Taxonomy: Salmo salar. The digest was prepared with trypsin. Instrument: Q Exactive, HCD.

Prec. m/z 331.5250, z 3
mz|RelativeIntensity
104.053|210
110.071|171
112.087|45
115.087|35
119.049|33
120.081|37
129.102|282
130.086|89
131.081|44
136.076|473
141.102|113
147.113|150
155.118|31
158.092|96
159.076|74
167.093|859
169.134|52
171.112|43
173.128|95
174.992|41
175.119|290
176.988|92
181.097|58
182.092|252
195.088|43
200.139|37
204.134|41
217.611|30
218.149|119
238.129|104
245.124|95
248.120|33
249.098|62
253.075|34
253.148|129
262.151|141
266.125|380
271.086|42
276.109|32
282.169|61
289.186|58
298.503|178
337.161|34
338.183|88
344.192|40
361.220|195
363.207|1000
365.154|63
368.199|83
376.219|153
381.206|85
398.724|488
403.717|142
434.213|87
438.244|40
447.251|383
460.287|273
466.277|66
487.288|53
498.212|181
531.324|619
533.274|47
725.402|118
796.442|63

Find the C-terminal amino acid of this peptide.
R = arginine.

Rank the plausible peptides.
VPAH(+57.02)AVVSR (probable)

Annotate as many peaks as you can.
H immonium 110.07, R-17 immonium 112.09, y1-17 158.09, a2 169.13, internal AV 171.11, y1 175.12, internal AH(+57.02)-28 238.13, y2-17 245.12, y2 262.15, internal AH(+57.02) 266.13, y8(3+) 298.50, internal AH(+57.02)A 337.16, y3-17 344.19, y3 361.22, y6(2+) 363.21, y7(2+) 398.72, internal PAH(+57.02)A 434.21, y8-18(2+) 438.24, y8(2+) 447.25, y4 460.29, y5 531.32, y6 725.40, y7 796.44